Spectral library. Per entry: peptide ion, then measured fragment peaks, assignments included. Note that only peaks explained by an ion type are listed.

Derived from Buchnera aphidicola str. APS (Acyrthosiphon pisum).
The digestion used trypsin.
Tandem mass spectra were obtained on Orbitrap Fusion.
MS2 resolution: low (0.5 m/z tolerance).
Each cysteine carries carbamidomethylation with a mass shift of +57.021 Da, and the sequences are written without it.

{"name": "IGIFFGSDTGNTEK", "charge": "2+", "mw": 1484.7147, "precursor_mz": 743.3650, "peaks": {"120.1": [97, "immonium F"], "147.2": [19, "y1"], "171.2": [37, "b2"], "284.2": [31, "b3"], "403.3": [17, "a4"], "649.4": [23, "y6"], "734.4": [39, "parent-H2O++"], "764.3": [14, "y7"], "851.5": [30, "y8"], "908.4": [100, "y9"], "909.5": [19, "y9 13C"], "1055.6": [71, "y10"], "1056.5": [20, "y10 13C"], "1202.6": [46, "y11"]}}
Reliability: 0.99

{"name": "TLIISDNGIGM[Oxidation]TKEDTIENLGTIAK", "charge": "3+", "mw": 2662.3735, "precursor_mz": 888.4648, "peaks": {"129.1": [20, "y1-H2O"], "147.1": [16, "y1"], "187.1": [98, "a2"], "215.1": [100, "b2"], "218.2": [14, "y2"], "328.2": [40, "b3"], "331.2": [12, "y3"], "432.4": [11, "y4"], "489.4": [12, "y5"], "716.6": [18, "y13++ or y7"], "845.5": [16, "y8"], "925.5": [12, "y17++"], "958.7": [11, "y9"], "1059.7": [10, "y10"], "1068.7": [13, "y20++"], "1103.2": [11, "y21-H2O++"], "1112.3": [74, "y21++"], "1168.8": [58, "y22++"], "1225.4": [40, "y23++"]}}
Reliability: 0.99